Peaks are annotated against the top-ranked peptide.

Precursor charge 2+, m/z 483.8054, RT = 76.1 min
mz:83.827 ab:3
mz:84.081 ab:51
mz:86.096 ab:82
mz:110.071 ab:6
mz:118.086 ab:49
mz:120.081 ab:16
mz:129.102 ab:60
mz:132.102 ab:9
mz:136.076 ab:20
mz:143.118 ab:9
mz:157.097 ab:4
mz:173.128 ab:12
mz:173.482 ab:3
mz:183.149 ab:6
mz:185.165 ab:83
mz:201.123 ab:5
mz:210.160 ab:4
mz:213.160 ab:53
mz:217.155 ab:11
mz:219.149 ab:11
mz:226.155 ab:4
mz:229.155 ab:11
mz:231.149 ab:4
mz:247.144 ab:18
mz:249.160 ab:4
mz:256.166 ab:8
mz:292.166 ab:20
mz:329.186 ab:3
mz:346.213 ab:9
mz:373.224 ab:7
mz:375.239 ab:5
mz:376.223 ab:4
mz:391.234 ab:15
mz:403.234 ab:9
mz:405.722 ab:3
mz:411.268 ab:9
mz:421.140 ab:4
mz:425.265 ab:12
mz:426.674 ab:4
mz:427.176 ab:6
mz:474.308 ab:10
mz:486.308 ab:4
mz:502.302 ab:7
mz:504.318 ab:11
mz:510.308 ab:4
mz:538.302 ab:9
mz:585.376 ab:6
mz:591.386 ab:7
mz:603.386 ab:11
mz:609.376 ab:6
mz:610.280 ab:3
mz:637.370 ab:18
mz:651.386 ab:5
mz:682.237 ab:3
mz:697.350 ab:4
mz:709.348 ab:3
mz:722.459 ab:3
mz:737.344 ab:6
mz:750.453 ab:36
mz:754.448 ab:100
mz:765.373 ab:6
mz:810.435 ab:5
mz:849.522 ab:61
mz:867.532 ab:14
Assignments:
118.086: y1 +V
217.155: y2 +V
591.386: y5 +KVF
754.448: y6 +Y
867.532: y7 +L
213.160: b2 +VL
376.223: b3 +Y
504.318: b4 +K
603.386: b5 +V
750.453: b6 +F
849.522: b7 +V
425.265: b7++
346.213: y3-H2O
486.308: b4-H2O
585.376: b5-H2O
185.165: a2
722.459: a6
219.149: internal VF-CO
247.144: internal VF
292.166: internal YK
375.239: internal KVF
391.234: internal YKV
474.308: internal KVFV
538.302: internal YKVF
84.081: K-NH3 immonium
86.096: L/I immonium
120.081: F immonium
136.076: Y immonium
Best candidate: VLYKVFVV (0.99)
Chemical formula: C50H79N9O10
Calculated monoisotopic mass: 965.5950 Da
Cleavages seen: 7 of 7
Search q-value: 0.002
Protein: Inositol-tetrakisphosphate 1-kinase (ITPK1, Q13572)
Location: 196-203
Taxon: Homo sapiens
Order not shown by the fragments: none

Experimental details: Sample source (organism): Homo sapiens. Sample details: run type: fraction series; strain: SK-N-MC expressing HLA-A*02:01; material: cells; health: Ewing sarcoma; treatment: interferon gamma; dose: 100 IU/mL; time: 24 h; extract: HLA class I peptides (bb7.2 immunoprecipitation); fraction: 9. The analysis was done without digesting the sample with a protease. Instrument used: Orbitrap Fusion. Fragmentation used: HCD.